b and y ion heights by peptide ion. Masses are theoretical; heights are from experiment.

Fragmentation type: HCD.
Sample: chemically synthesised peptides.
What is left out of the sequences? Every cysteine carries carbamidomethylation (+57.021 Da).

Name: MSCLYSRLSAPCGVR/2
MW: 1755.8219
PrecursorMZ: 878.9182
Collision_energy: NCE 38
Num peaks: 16
175.119 100 y1+
219.080 13 b2+
331.209 15 y3+
379.110 75 b3+
492.194 12 b4+
551.793 19 y10++
588.292 56 y5+
659.329 28 y6+
689.867 13 y12++
746.361 66 y7+
859.445 62 y8+
898.391 15 b7+
1098.507 12 b9+
1169.544 39 b10+
1483.649 11 b13+
1582.717 11 b14+

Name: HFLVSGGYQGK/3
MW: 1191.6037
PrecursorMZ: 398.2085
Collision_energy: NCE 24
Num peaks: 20
147.113 2 y1+
204.134 6 y2+
248.132 3 y4++
276.642 2 y5++
285.135 20 b2+
292.663 1 b5++
305.153 4 y6++
321.174 1 b6++
332.193 7 y3+
348.669 7 y7++
398.219 100 b3+
495.246 8 b9++
495.256 8 y4+
497.287 23 b4+
552.278 14 y5+
584.319 2 b5+
609.299 26 y6+
641.341 1 b6+
696.331 20 y7+
698.362 3 b7+

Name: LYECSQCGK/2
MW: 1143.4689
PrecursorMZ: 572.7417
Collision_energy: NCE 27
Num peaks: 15
147.113 1 y1+
204.134 4 y2+
277.155 36 b2+
364.165 10 y3+
370.147 2 y6++
406.197 6 b3+
434.668 5 y7++
492.223 4 y4+
516.200 20 y8++
566.228 2 b4+
579.255 16 y5+
739.286 39 y6+
868.329 100 y7+
941.349 1 b7+
1031.392 24 y8+

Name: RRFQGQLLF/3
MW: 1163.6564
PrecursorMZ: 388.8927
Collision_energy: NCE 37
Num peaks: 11
157.108 2 b2++
166.086 45 y1+
279.170 2 y2+
294.672 3 b4++
313.210 2 b2+
323.183 23 b5++
387.212 100 b6++
443.754 8 b7++
460.278 3 b3+
645.358 11 b5+
773.417 16 b6+

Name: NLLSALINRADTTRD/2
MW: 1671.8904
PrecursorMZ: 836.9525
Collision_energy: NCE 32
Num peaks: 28
134.045 1 y1+
228.134 43 b2+
290.146 4 y2+
341.218 23 b3+
391.194 3 y3+
428.250 6 b4+
492.241 100 y4+
499.287 7 b5+
531.270 2 y9++
587.812 2 y10++
607.268 6 y5+
612.372 8 b6+
623.331 5 y11++
666.847 6 y12++
678.305 10 y6+
723.389 6 y13++
725.456 2 b7+
770.434 49 b14++
779.931 63 y14++
948.449 2 y8+
995.600 4 b9+
1061.533 2 y9+
1066.637 3 b10+
1174.617 2 y10+
1181.664 72 b11+
1282.711 3 b12+
1332.687 2 y12+
1383.759 3 b13+

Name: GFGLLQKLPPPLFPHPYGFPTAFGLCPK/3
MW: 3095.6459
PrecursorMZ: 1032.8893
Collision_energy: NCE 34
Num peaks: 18
147.113 22 y1+
205.097 21 b2+
244.166 86 y2+
262.119 72 b3+
375.203 40 b4+
404.196 50 y3+
488.287 35 b5+
574.302 33 y5+
616.345 29 b6+
721.370 32 y6+
792.407 20 y7+
857.524 89 b8+
990.508 62 y9+
1023.519 19 y18++
1072.045 42 y19++
1120.572 100 y20++
1454.714 80 y13+
1688.825 31 y15+

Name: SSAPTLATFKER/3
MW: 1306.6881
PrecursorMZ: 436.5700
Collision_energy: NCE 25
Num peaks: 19
175.071 12 b2+
175.119 4 y1+
246.108 2 b3+
290.166 1 y4++
304.162 2 y2+
340.690 1 y5++
376.208 2 y6++
432.257 4 y3+
432.751 8 y7++
483.274 14 y8++
531.801 100 y9++
567.319 39 y10++
579.325 4 y4+
610.835 7 y11++
680.373 10 y5+
751.410 13 y6+
864.494 9 y7+
965.541 7 y8+
1062.594 1 y9+

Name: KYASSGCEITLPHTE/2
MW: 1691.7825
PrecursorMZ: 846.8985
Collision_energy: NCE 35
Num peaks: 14
148.060 12 y1+
249.108 6 y2+
292.166 10 b2+
363.203 15 b3+
386.167 35 y3+
442.184 6 b8++
483.220 100 y4+
596.304 13 y5+
697.352 11 y6+
722.848 6 b13++
883.361 9 b8+
996.445 11 b9+
1097.493 10 b10+
1210.577 23 b11+

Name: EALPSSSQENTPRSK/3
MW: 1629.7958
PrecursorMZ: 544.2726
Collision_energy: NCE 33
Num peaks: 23
147.113 1 y1+
201.087 27 b2+
234.145 1 y2+
244.153 1 y4++
294.677 1 y5++
314.171 3 b3+
351.698 1 y6++
390.246 1 y3+
480.249 2 y8++
487.299 16 y4+
523.765 4 y9++
567.281 13 y10++
588.346 6 y5+
610.797 24 y11++
659.323 100 y12++
702.389 8 y6+
715.865 7 y13++
751.384 1 y14++
831.432 8 y7+
959.490 4 y8+
1046.522 4 y9+
1133.555 5 y10+
1220.587 6 y11+

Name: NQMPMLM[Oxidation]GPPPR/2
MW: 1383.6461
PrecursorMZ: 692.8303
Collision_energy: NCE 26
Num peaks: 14
175.119 4 y1+
243.109 68 b2+
374.149 28 b3+
466.277 3 y4+
471.202 2 b4+
506.259 20 y9++
523.299 9 y5+
571.780 14 y10++
635.809 12 y11++
670.334 7 y6+
783.418 7 y7+
914.459 2 y8+
1011.511 100 y9+
1142.552 24 y10+

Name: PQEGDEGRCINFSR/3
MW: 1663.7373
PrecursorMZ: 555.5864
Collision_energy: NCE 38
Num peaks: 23
175.119 33 y1+
226.119 34 b2+
262.151 9 y2+
355.161 5 b3+
398.692 1 y6++
409.219 11 y3+
476.743 2 y7++
505.253 45 y8++
515.206 2 b9++
523.262 26 y4+
527.210 3 b5+
569.775 100 y9++
571.748 2 b10++
627.288 6 y10++
628.770 2 b11++
636.346 13 y5+
655.799 51 y11++
702.304 2 b12++
720.320 77 y12++
745.820 1 b13++
784.350 62 y13++
796.377 25 y6+
1029.405 1 b9+